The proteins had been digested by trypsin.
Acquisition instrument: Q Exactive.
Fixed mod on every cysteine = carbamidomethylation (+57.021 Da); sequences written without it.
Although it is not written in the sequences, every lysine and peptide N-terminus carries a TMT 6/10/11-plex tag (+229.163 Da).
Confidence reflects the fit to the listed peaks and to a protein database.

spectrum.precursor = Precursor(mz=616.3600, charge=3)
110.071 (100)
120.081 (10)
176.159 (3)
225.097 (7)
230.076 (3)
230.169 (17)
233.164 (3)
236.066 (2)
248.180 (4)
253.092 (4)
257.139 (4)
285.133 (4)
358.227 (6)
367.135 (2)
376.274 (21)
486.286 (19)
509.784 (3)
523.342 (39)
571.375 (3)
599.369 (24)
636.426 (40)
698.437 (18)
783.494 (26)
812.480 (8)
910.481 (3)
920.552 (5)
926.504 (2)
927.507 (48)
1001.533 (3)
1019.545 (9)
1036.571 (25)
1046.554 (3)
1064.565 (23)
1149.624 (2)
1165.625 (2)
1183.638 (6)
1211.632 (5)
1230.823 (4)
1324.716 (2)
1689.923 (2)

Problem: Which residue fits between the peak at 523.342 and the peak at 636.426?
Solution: Gap 113.084: leucine or isoleucine (L/I), residue mass 113.084.

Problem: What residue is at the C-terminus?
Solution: K = lysine.

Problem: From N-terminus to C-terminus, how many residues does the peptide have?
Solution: 11 residues long.

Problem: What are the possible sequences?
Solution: QQLVNDHFLFK [99%]

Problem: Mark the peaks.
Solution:
m/z 110.071: imm. H
m/z 120.081: imm. F
m/z 225.097: internal-DH-CO
m/z 230.076: internal-ND
m/z 230.169: intact tag
m/z 253.092: internal-DH
m/z 257.139: internal-HF-CO
m/z 285.133: internal-HF
m/z 358.227: b1
m/z 367.135: internal-NDH
m/z 376.274: y1
m/z 486.286: b2
m/z 509.784: y6-NH3++
m/z 523.342: y2
m/z 571.375: a3
m/z 599.369: b3
m/z 636.426: y3
m/z 698.437: b4
m/z 783.494: y4
m/z 812.480: b5
m/z 910.481: b6-NH3
m/z 920.552: y5
m/z 927.507: b6
m/z 1036.571: a7
m/z 1046.554: b7-H2O
m/z 1064.565: b7
m/z 1149.624: y7
m/z 1183.638: a8
m/z 1211.632: b8
m/z 1324.716: b9